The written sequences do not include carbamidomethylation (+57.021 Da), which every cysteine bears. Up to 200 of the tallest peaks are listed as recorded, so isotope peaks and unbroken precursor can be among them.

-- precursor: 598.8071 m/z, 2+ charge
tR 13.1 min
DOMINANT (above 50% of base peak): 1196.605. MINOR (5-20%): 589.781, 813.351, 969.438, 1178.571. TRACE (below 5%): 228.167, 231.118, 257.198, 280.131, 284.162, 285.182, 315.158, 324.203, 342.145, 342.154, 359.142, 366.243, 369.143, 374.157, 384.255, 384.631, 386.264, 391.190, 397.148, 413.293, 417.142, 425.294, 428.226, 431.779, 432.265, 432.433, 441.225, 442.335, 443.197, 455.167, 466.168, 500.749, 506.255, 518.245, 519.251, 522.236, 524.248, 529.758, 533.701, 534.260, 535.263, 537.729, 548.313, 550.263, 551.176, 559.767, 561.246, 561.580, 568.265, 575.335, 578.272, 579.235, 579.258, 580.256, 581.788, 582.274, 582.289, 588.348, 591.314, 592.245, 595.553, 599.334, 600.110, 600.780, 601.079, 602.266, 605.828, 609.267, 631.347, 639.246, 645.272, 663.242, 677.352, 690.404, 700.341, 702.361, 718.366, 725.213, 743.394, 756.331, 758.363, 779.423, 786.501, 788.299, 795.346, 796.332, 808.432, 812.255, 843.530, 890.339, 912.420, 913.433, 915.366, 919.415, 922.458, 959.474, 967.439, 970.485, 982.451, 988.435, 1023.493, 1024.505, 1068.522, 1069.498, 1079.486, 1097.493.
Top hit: KVGVGFSMTDR, probability 99%
Theoretical neutral mass: 1195.6019 Da
Organism: Akkermansia muciniphila
Observed mass: 1195.600 Da
Annotation:
- b2, 228.17
- a3, 257.20
- b4-H2O, 366.24
- b4, 384.26
- y3, 391.19
- y4, 522.24
- b6, 588.35
- y5-NH3, 592.25
- y5, 609.27
- y6, 756.33
- y7-H2O, 795.35
- y7-NH3, 796.33
- y7, 813.35
- y8, 912.42
- y9, 969.44
- y10, 1068.52
- precursor, 1196.61

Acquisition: The sample originates from Akkermansia muciniphila ATCC BAA-835. Sample conditions: strain: ATCC BAA-835; treatment: monoculture; medium: BHI base medium; material: cell pellet; time: 24 h. Enzymatic digestion was performed using trypsin. The instrument used was timsTOF Pro.